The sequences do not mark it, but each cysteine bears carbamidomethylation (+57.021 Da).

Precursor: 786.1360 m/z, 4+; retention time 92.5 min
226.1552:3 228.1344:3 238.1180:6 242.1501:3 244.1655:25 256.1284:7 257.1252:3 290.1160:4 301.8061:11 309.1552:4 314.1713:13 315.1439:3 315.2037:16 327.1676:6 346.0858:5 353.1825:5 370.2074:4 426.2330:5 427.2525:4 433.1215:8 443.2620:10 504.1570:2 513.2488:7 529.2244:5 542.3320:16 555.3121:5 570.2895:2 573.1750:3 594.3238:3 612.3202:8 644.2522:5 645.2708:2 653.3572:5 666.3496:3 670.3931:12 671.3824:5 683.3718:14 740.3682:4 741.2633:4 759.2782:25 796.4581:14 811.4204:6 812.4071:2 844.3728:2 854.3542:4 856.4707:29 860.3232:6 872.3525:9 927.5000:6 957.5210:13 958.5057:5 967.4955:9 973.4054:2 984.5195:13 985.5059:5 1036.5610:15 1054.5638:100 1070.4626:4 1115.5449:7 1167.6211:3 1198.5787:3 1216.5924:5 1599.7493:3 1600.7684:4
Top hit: LAEIQQLMGMTPASASDDDLPTWQVQAPK
ID confidence: 99%
Runners-up: -
Modified residues: none | Monoisotopic mass: 3140.5158 Da | From protein: Uncharacterized protein (SMACR_02451, A0A8S8ZND1) | Stretches of unproven order: L1-E3, P12-A15, S16-L20, P28-K29
Explained peaks:
  244.1655 y2
  315.2037 y3
  443.2620 y4
  542.3320 y5
  670.3931 y6
  856.4707 y7
  957.5210 y8
  1054.5638 y9
  1599.7493 y14
  314.1713 b3
  427.2525 b4
  555.3121 b5
  683.3718 b6
  796.4581 b7
  927.5000 b8
  984.5195 b9
  1115.5449 b10
  1216.5924 b11
  226.1552 y2-18
  426.2330 y4-17
  653.3572 y6-17
  1036.5610 y9-18
  666.3496 b6-17
  967.4955 b9-17
  1198.5787 b11-18
  228.1344 int(QV)
  238.1180 int(PAS-18)
  242.1501 int(IQ)
  256.1284 int(PAS)
  257.1252 int(QQ)
  290.1160 int(GMT)
  315.1439 int(WQ)
  327.1676 int(PASA)
  346.0858 int(DDD)
  370.2074 int(IQQ)
  433.1215 int(SDDD)
  513.2488 int(PTWQ)
  529.2244 int(PASASD)
  740.3682 int(PTWQVQ)

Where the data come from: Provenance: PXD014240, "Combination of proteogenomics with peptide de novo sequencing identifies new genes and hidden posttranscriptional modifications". This sample is of Sordaria macrospora origin. The sample: strain: R19027 (wild type); genotype: wild type; genome: PRJNA391581; material: mycelium; time: 7 days; medium: BMM liquid medium; method: trypsin digestion, pH 8. The proteins were cleaved with trypsin.